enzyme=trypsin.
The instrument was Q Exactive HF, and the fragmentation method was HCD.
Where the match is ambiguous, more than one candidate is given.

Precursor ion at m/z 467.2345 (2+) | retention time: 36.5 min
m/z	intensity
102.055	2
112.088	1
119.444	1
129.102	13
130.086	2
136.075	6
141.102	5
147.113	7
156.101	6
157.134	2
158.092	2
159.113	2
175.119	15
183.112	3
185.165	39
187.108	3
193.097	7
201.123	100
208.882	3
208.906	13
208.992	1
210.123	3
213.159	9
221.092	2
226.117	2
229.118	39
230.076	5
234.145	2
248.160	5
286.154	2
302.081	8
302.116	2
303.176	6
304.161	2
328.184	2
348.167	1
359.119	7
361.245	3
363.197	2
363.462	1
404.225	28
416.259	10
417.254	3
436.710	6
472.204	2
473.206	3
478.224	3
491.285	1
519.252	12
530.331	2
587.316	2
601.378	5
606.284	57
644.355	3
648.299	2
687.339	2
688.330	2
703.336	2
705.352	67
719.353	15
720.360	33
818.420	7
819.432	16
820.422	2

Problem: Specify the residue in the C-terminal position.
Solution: Arginine, i.e. R.

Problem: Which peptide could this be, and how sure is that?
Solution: DIVSDTGAR [99%]

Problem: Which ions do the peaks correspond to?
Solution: 175.119 (y1), 303.176 (y3), 404.225 (y4), 519.252 (y5), 606.284 (y6), 705.352 (y7), 229.118 (b2), 328.184 (b3), 158.092 (y1-NH3), 286.154 (y3-NH3), 687.339 (y7-H2O), 688.330 (y7-NH3), 201.123 (a2), 159.113 (internal VS-CO), 185.165 (internal IV-CO), 187.108 (internal VS), 213.159 (internal IV), 112.088 (Imm-R-NH3)

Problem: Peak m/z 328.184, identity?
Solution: That peak, m/z 328.184, is b3: the first 3 residues (DIV), charge 1+.